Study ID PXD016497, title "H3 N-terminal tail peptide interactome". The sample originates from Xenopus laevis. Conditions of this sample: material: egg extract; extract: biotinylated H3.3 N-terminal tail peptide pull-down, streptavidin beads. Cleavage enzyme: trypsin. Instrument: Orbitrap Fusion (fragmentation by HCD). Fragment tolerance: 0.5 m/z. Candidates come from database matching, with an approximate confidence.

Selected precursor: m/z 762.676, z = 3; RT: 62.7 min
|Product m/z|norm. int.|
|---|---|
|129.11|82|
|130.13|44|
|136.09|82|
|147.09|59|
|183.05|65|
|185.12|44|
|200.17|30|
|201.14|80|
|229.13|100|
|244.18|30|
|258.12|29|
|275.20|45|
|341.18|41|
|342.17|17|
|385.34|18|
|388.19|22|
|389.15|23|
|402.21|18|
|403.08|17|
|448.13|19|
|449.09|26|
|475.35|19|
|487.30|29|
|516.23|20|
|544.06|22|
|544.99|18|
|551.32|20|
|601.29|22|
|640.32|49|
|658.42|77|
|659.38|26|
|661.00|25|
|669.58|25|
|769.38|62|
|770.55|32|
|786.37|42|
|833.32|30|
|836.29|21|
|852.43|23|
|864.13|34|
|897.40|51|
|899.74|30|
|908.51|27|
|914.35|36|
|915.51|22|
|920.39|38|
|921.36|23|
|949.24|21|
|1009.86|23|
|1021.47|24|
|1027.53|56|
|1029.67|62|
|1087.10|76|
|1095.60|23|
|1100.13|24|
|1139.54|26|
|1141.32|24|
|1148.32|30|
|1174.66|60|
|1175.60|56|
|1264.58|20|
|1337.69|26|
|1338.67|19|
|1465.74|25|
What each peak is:
129.11 → y1-H2O
136.09 → imm(Y)
147.09 → y1
201.14 → a2
229.13 → b2
244.18 → y4++
258.12 → y2-NH3
275.20 → y2
475.35 → b8++
487.30 → y4
544.06 → b5-NH3
601.29 → y6
658.42 → y7
659.38 → y7 M+1
669.58 → y12++
769.38 → y8-NH3
770.55 → y8-NH3 M+1
786.37 → y8
897.40 → y9-NH3
914.35 → y9
915.51 → y9 M+1
920.39 → y16++
949.24 → b8
1027.53 → y10
1029.67 → y18++
1087.10 → y19++
1174.66 → y11
1175.60 → y11 M+1
1337.69 → y12
1338.67 → y12 M+1
1465.74 → y13
Assignment: LDCDNMEQYFIQQGGGPDKK - 99%
Mods: none
Matched intensity: 61%
Cleavages seen: 14 of 19
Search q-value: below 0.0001
Protein: ATP-dependent RNA helicase DDX1 (ddx1, A2VD92)
Location: 517-536
Organism: Xenopus laevis
Neutral mass: 2285.006 Da
Order not shown by the fragments: C3-D4, N5-E7, P17-D18